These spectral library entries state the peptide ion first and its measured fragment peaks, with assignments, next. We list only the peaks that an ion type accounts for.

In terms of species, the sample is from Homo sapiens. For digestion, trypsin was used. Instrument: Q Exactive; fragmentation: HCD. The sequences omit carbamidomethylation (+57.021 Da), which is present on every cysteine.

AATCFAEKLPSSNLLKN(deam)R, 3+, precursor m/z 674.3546
115.087 | 13% (a2);
133.043 | 7% (imm C(cam));
143.081 | 14% (b2);
175.119 | 15% (y1);
244.129 | 8% (b3);
262.085 | 11% (int TC);
418.240 | 9% (y3);
442.265 | 8% (int AEKL);
515.287 | 28% (y9++);
531.324 | 17% (y4);
571.828 | 7% (y10++);
593.313 | 10% (y15+++);
626.995 | 12% (y16+++);
635.877 | 7% (y11++);
644.408 | 6% (y5);
700.396 | 7% (y12++);
735.914 | 15% (y13++);
809.450 | 23% (y14++);
845.484 | 10% (y7);
889.466 | 19% (y15++);
932.513 | 13% (y8);
939.988 | 16% (y16++);
992.483 | 9% (b9);
1012.547 | 9% (y9-NH3);
1029.566 | 100% (y9);
1142.649 | 18% (y10)
Probability: 99%

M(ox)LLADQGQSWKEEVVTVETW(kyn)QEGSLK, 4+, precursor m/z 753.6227
101.071 | 15% (imm Q);
102.055 | 27% (imm E);
129.102 | 41% (y1-H2O);
147.113 | 26% (y1);
159.091 | 13% (imm W);
173.128 | 38% (int VT-CO);
183.113 | 18% (int VT-H2O);
201.123 | 41% (int VT);
229.118 | 19% (int EV);
233.132 | 76% (a2);
261.126 | 57% (b2);
330.165 | 13% (int TVE);
374.210 | 68% (b3);
404.250 | 35% (y4);
445.247 | 14% (b4);
486.256 | 17% (int KEEV);
533.292 | 40% (y5);
560.275 | 16% (b5);
644.323 | 31% (y6-NH3);
661.351 | 52% (y6);
688.335 | 13% (b6);
766.854 | 50% (b13++);
816.387 | 32% (b14++);
834.397 | 19% (y7-NH3);
851.424 | 50% (y7);
952.471 | 100% (y8);
1063.502 | 33% (y9-H2O);
1081.513 | 92% (y9);
1180.582 | 29% (y10);
1281.630 | 23% (y11)
Probability: 90%

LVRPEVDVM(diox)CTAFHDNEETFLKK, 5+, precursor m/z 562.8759
102.055 | 16% (imm E);
110.071 | 17% (imm H);
120.081 | 63% (imm F);
129.102 | 74% (y1-H2O);
130.086 | 11% (y1-NH3);
133.043 | 19% (imm C(cam));
147.113 | 22% (y1);
185.165 | 39% (a2);
187.108 | 45% (int VD-CO);
213.160 | 11% (b2);
215.102 | 15% (int VD);
242.186 | 12% (int LK);
263.106 | 12% (int VM(diox));
275.208 | 22% (y2);
324.068 | 14% (int M(diox)C);
369.260 | 15% (b3);
388.292 | 13% (y3);
405.228 | 13% (b7++);
535.361 | 15% (y4);
595.355 | 79% (b5);
630.814 | 25% (y10++);
636.408 | 23% (y5);
694.423 | 19% (b6);
704.347 | 24% (y11++);
739.866 | 28% (y12++);
790.390 | 39% (y13++);
809.449 | 100% (b7);
861.894 | 12% (y14-NH3++);
870.404 | 36% (y14++);
908.518 | 23% (b8);
951.919 | 38% (y15++);
1123.560 | 17% (y9);
1260.617 | 11% (y10)
Probability: 90%